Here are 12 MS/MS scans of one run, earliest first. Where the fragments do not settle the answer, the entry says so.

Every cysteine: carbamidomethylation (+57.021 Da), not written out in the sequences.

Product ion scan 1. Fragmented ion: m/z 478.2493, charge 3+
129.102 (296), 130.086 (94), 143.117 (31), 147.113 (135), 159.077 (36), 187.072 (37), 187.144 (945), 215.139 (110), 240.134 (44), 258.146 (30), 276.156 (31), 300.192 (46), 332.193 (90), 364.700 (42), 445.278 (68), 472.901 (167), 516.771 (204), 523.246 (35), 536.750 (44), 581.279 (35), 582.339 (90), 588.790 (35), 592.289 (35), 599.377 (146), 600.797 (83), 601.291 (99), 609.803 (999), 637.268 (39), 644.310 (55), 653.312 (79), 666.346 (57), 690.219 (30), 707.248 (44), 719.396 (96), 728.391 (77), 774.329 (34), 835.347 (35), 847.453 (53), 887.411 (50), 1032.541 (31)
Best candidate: TIGEGQQHHLGGAK (99%)
Mods: none | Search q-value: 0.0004 | From protein: Fibrinogen gamma chain (FGG, P02679) | Precursor neutral mass: 1431.726 Da | Order not shown by the fragments: G3-E4, G5-Q6, G11-A13
Interpreted peaks:
129.102 296 y1-H2O
130.086 94 y1-NH3
143.117 31 none
147.113 135 y1
159.077 36 GE-CO internal
187.072 37 GE internal
187.144 945 a2
215.139 110 b2
240.134 44 none
258.146 30 y3-NH3
276.156 31 none
300.192 46 none
332.193 90 y4
364.700 42 none
445.278 68 y5
472.901 167 none
516.771 204 y10²⁺
523.246 35 none
536.750 44 none
581.279 35 none
582.339 90 y6
588.790 35 none
592.289 35 none
599.377 146 none
600.797 83 y12-H2O²⁺
601.291 99 y12-NH3²⁺
609.803 999 y12²⁺
637.268 39 none
644.310 55 none
653.312 79 none
666.346 57 y13²⁺
690.219 30 none
707.248 44 none
719.396 96 y7
728.391 77 none
774.329 34 none
835.347 35 none
847.453 53 y8
887.411 50 none
1032.541 31 y10

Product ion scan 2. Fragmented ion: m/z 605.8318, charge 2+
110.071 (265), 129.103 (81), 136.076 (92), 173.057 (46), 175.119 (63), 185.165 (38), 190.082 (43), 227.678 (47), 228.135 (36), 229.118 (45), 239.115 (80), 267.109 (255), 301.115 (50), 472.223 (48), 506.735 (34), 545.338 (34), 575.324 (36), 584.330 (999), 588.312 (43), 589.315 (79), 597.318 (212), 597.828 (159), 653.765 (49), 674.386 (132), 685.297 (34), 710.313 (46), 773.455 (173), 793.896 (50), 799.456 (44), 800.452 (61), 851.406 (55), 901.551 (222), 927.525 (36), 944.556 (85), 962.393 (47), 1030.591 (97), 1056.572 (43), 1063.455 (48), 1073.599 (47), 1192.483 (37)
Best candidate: HEK[Carbamyl]VEAVLSR (90%)
Mods: carbamylation on K3 | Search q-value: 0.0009 | From protein: EMILIN-1 (EMILIN1, Q9Y6C2) | Precursor neutral mass: 1209.649 Da | Order not shown by the fragments: A6-S9
Interpreted peaks:
110.071 265 imm H
129.103 81 none
136.076 92 none
173.057 46 none
175.119 63 y1
185.165 38 none
190.082 43 none
227.678 47 none
228.135 36 none
229.118 45 none
239.115 80 a2
267.109 255 b2
301.115 50 none
472.223 48 none
506.735 34 none
545.338 34 y5
575.324 36 none
584.330 999 none
588.312 43 none
589.315 79 none
597.318 212 precursor-NH3²⁺
597.828 159 none
653.765 49 none
674.386 132 y6
685.297 34 none
710.313 46 none
773.455 173 y7
793.896 50 none
799.456 44 none
800.452 61 none
851.406 55 none
901.551 222 none
927.525 36 y8-NH3
944.556 85 y8
962.393 47 none
1030.591 97 none
1056.572 43 y9-NH3
1063.455 48 none
1073.599 47 y9
1192.483 37 none

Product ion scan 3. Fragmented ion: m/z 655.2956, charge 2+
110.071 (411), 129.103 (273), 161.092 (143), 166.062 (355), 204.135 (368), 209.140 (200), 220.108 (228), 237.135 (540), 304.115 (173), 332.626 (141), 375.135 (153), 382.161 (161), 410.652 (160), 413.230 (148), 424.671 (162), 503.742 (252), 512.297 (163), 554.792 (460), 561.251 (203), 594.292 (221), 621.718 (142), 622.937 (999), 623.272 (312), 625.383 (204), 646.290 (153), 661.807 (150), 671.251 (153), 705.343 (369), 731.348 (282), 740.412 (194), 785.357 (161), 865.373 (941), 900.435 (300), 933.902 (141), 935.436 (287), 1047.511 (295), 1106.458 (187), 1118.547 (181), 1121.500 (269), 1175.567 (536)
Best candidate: STDAGFHFAGDGK (99%)
Mods: none | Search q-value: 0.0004 | From protein: Integrin beta-1 (ITGB1, P05556) | Precursor neutral mass: 1308.577 Da | Order not shown by the fragments: S1-T2, G5-F6, F8-D11, G12-K13
Interpreted peaks:
110.071 411 imm H
129.103 273 y1-H2O
161.092 143 a2
166.062 355 none
204.135 368 y2
209.140 200 none
220.108 228 none
237.135 540 none
304.115 173 b3
332.626 141 none
375.135 153 none
382.161 161 none
410.652 160 none
413.230 148 none
424.671 162 none
503.742 252 y10²⁺
512.297 163 none
554.792 460 none
561.251 203 y11²⁺
594.292 221 y6
621.718 142 none
622.937 999 none
623.272 312 none
625.383 204 none
646.290 153 precursor-H2O²⁺
661.807 150 none
671.251 153 none
705.343 369 none
731.348 282 y7
740.412 194 none
785.357 161 none
865.373 941 none
900.435 300 none
933.902 141 none
935.436 287 y9
1047.511 295 none
1106.458 187 b11
1118.547 181 none
1121.500 269 y11
1175.567 536 none

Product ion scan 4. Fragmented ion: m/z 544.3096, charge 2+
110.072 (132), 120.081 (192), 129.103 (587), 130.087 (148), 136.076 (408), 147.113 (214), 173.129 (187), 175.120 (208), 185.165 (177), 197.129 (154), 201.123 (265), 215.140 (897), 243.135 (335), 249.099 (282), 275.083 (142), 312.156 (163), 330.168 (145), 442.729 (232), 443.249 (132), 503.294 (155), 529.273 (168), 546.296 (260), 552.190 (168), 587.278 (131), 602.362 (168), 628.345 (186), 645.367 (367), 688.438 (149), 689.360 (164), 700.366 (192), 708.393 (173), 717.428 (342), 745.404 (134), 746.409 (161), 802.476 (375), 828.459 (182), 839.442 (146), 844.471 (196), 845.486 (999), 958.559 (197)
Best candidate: ELSLVNK[Carbamyl]NK (85%)
Mods: carbamylation on K7 | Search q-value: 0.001 | From protein: LIM domain and actin-binding protein 1 (LIMA1, Q9UHB6) | Precursor neutral mass: 1086.605 Da | Order not shown by the fragments: N6-N8
Interpreted peaks:
110.072 132 none
120.081 192 none
129.103 587 y1-H2O
130.087 148 y1-NH3
136.076 408 none
147.113 214 y1
173.129 187 LS-CO internal
175.120 208 none
185.165 177 none
197.129 154 none
201.123 265 LS internal
215.140 897 a2
243.135 335 b2
249.099 282 none
275.083 142 none
312.156 163 b3-H2O
330.168 145 b3
442.729 232 none
443.249 132 b4
503.294 155 none
529.273 168 y4-NH3
546.296 260 y4
552.190 168 none
587.278 131 none
602.362 168 none
628.345 186 y5-NH3
645.367 367 y5
688.438 149 none
689.360 164 none
700.366 192 none
708.393 173 none
717.428 342 none
745.404 134 none
746.409 161 none
802.476 375 none
828.459 182 y7-NH3
839.442 146 none
844.471 196 none
845.486 999 y7
958.559 197 y8

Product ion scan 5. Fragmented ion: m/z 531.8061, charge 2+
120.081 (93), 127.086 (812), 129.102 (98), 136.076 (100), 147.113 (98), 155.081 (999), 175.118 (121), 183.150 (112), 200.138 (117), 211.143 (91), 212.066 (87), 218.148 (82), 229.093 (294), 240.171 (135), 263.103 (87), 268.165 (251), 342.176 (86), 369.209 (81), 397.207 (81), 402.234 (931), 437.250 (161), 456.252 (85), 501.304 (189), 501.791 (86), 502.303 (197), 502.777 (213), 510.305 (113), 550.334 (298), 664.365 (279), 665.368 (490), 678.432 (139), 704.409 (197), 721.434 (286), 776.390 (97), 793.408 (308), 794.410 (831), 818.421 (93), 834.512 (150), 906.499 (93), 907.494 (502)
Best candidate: NNIK[Carbamyl]LYVR (90%)
Mods: carbamylation on K4 | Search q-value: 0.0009 | Precursor neutral mass: 1061.598 Da | Order not shown by the fragments: Y6-V7
Interpreted peaks:
120.081 93 none
127.086 812 none
129.102 98 none
136.076 100 imm Y
147.113 98 none
155.081 999 none
175.118 121 y1
183.150 112 none
200.138 117 none
211.143 91 none
212.066 87 b2-NH3
218.148 82 none
229.093 294 b2
240.171 135 none
263.103 87 none
268.165 251 none
342.176 86 b3
369.209 81 none
397.207 81 none
402.234 931 none
437.250 161 y3
456.252 85 none
501.304 189 none
501.791 86 none
502.303 197 none
502.777 213 none
510.305 113 none
550.334 298 y4
664.365 279 none
665.368 490 none
678.432 139 none
704.409 197 y5-NH3
721.434 286 y5
776.390 97 none
793.408 308 none
794.410 831 none
818.421 93 none
834.512 150 y6
906.499 93 none
907.494 502 none

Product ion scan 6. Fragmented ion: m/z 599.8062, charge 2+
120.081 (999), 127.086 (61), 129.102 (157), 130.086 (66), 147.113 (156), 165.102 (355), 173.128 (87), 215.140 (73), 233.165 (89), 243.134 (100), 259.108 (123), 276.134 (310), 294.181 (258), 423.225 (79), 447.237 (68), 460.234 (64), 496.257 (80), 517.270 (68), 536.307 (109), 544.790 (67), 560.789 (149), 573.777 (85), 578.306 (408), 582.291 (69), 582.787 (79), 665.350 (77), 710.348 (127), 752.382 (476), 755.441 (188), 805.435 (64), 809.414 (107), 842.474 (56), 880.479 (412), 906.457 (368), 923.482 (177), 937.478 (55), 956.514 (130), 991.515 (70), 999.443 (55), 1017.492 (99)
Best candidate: FQK[Carbamyl]SELEFK (90%)
Mods: carbamylation on K3 | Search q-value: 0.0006 | From protein: N-acetylneuraminate-9-phosphate synthase (NANS, Q9NR45) | Precursor neutral mass: 1197.598 Da | Order not shown by the fragments: F1-Q2
Interpreted peaks:
120.081 999 imm F
127.086 61 none
129.102 157 y1-H2O
130.086 66 y1-NH3
147.113 156 y1
165.102 355 none
173.128 87 none
215.140 73 EL-CO internal
233.165 89 none
243.134 100 EL internal
259.108 123 b2-NH3
276.134 310 b2
294.181 258 y2
423.225 79 y3
447.237 68 b3
460.234 64 none
496.257 80 none
517.270 68 y8-H2O²⁺
536.307 109 y4
544.790 67 none
560.789 149 none
573.777 85 none
578.306 408 none
582.291 69 none
582.787 79 none
665.350 77 y5
710.348 127 none
752.382 476 y6
755.441 188 none
805.435 64 none
809.414 107 none
842.474 56 none
880.479 412 none
906.457 368 y7-NH3
923.482 177 y7
937.478 55 none
956.514 130 none
991.515 70 none
999.443 55 none
1017.492 99 none

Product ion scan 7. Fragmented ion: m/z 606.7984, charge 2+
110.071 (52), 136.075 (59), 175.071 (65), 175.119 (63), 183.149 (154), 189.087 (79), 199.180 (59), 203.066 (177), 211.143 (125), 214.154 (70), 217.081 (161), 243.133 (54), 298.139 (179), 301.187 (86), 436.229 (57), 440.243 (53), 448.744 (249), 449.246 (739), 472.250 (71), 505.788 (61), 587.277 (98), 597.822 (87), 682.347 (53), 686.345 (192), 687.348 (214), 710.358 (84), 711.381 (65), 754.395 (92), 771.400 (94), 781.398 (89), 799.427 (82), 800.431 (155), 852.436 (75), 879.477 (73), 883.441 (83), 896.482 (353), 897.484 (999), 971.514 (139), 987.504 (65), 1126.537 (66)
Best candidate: SELEFK[Carbamyl]FNR (40%)
Precursor neutral mass: 1211.582 Da
Interpreted peaks:
110.071 52 none
136.075 59 none
175.071 65 none
175.119 63 y1
183.149 154 none
189.087 79 a2
199.180 59 none
203.066 177 none
211.143 125 none
214.154 70 none
217.081 161 b2
243.133 54 none
298.139 179 none
301.187 86 none
436.229 57 y3
440.243 53 none
448.744 249 none
449.246 739 none
472.250 71 none
505.788 61 none
587.277 98 none
597.822 87 none
682.347 53 none
686.345 192 none
687.348 214 none
710.358 84 none
711.381 65 none
754.395 92 y5
771.400 94 none
781.398 89 none
799.427 82 none
800.431 155 none
852.436 75 none
879.477 73 none
883.441 83 y6
896.482 353 none
897.484 999 none
971.514 139 none
987.504 65 none
1126.537 66 none

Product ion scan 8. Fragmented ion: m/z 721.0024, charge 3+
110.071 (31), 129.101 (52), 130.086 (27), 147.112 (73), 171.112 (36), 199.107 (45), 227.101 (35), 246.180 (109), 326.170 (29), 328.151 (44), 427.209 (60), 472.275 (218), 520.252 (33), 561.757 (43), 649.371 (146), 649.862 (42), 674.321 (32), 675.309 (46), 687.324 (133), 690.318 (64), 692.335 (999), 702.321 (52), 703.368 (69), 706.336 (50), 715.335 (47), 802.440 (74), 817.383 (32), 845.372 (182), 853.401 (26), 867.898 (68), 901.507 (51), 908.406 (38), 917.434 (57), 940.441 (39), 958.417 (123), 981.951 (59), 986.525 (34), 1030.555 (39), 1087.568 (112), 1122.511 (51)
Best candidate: no peptide assigned
Precursor neutral mass: 2159.985 Da

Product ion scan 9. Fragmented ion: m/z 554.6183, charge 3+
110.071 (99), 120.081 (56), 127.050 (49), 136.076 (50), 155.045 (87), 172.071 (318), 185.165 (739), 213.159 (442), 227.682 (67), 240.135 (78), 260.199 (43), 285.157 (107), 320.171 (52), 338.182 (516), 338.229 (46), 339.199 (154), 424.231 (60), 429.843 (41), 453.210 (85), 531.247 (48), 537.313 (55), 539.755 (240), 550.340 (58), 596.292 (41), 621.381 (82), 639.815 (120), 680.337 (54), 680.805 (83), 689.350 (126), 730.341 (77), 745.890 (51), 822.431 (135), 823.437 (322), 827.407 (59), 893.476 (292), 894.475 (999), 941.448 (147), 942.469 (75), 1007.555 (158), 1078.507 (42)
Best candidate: GNLVSIHNFNIN[Deamidated]YR (99%)
Mods: deamidation on N12 | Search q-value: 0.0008 | From protein: Bone marrow proteoglycan (PRG2, P13727) | Precursor neutral mass: 1660.833 Da | Order not shown by the fragments: G1-N2, N10-I11, Y13-R14
Interpreted peaks:
110.071 99 imm H
120.081 56 imm F
127.050 49 none
136.076 50 imm Y
155.045 87 b2-NH3
172.071 318 b2
185.165 739 none
213.159 442 none
227.682 67 none
240.135 78 none
260.199 43 none
285.157 107 b3
320.171 52 y2-H2O
338.182 516 y2
338.229 46 none
339.199 154 none
424.231 60 none
429.843 41 none
453.210 85 y3
531.247 48 y8-NH3²⁺
537.313 55 none
539.755 240 y8²⁺
550.340 58 none
596.292 41 y9²⁺
621.381 82 none
639.815 120 y10²⁺
680.337 54 y5
680.805 83 none
689.350 126 y11²⁺
730.341 77 none
745.890 51 y12²⁺
822.431 135 none
823.437 322 none
827.407 59 y6
893.476 292 none
894.475 999 none
941.448 147 y7
942.469 75 none
1007.555 158 none
1078.507 42 y8

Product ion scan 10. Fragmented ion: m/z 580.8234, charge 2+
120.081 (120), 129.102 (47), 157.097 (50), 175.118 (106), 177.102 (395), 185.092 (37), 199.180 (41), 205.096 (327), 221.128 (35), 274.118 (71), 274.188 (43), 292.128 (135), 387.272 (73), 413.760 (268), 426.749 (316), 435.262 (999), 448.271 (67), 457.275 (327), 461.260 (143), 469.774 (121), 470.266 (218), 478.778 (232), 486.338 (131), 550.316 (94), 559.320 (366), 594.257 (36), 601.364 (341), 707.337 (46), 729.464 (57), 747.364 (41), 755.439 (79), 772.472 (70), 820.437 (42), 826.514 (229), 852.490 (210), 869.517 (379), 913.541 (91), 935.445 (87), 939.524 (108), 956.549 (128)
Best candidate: GFSPK[Carbamyl]DVLVR (90%)
Mods: carbamylation on K5 | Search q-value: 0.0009 | Precursor neutral mass: 1159.632 Da | Order not shown by the fragments: G1-F2
Interpreted peaks:
120.081 120 imm F
129.102 47 none
157.097 50 SP-CO internal
175.118 106 y1
177.102 395 a2
185.092 37 SP internal
199.180 41 none
205.096 327 b2
221.128 35 none
274.118 71 b3-H2O
274.188 43 y2
292.128 135 b3
387.272 73 y3
413.760 268 none
426.749 316 y7-NH3²⁺
435.262 999 y7²⁺
448.271 67 none
457.275 327 none
461.260 143 none
469.774 121 y8-H2O²⁺
470.266 218 y8-NH3²⁺
478.778 232 y8²⁺
486.338 131 y4
550.316 94 none
559.320 366 none
594.257 36 none
601.364 341 y5
707.337 46 none
729.464 57 none
747.364 41 none
755.439 79 y6-NH3
772.472 70 y6
820.437 42 none
826.514 229 none
852.490 210 y7-NH3
869.517 379 y7
913.541 91 none
935.445 87 none
939.524 108 y8-NH3
956.549 128 y8

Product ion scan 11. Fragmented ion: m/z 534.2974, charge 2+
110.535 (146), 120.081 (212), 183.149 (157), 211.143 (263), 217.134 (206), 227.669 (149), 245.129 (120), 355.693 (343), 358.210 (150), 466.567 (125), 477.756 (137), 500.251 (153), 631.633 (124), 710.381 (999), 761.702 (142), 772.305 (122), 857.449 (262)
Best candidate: LPFPIID[Dehydrated]DR (45%); LPFPIIDD[Dehydrated]R (45%)
The fragments leave the site open.
From protein: Peroxiredoxin-6 (PRDX6, P30041) | Precursor neutral mass: 1066.580 Da
Interpreted peaks for the leading candidate:
110.535 146 none
120.081 212 imm F
183.149 157 a2
211.143 263 b2
217.134 206 PF-CO internal
227.669 149 none
245.129 120 PF internal
355.693 343 y6²⁺
358.210 150 b3
466.567 125 none
477.756 137 y8²⁺
500.251 153 y4
631.633 124 none
710.381 999 y6
761.702 142 none
772.305 122 none
857.449 262 y7

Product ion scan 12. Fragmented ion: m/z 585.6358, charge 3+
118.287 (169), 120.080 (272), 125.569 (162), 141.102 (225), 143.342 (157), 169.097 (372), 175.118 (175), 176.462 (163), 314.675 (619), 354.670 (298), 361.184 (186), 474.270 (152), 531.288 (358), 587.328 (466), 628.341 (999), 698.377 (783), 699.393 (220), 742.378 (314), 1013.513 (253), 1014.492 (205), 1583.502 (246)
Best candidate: PALTSLDLSDNPGLGER (99%)
Mods: none | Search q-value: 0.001 | From protein: Monocyte differentiation antigen CD14 (CD14, P08571) | Precursor neutral mass: 1753.886 Da | Order not shown by the fragments: P1-A2, L3-D7, L8-D10, G15-E16
Interpreted peaks:
118.287 169 none
120.080 272 none
125.569 162 none
141.102 225 a2
143.342 157 none
169.097 372 b2
175.118 175 y1
176.462 163 none
314.675 619 y6²⁺
354.670 298 none
361.184 186 y3
474.270 152 y4
531.288 358 y5
587.328 466 none
628.341 999 y6
698.377 783 b7
699.393 220 none
742.378 314 y7
1013.513 253 b10
1014.492 205 none
1583.502 246 none

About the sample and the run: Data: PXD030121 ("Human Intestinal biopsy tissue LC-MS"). The specimen is from Homo sapiens. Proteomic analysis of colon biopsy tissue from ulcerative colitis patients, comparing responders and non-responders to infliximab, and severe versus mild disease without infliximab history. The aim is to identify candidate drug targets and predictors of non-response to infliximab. Recorded for this sample: material: colon biopsy tissue; clinical group: severe ulcerative colitis; treatment: none (no infliximab history). Cleaved with trypsin. Data were collected with HCD fragmentation on Orbitrap Exploris 480.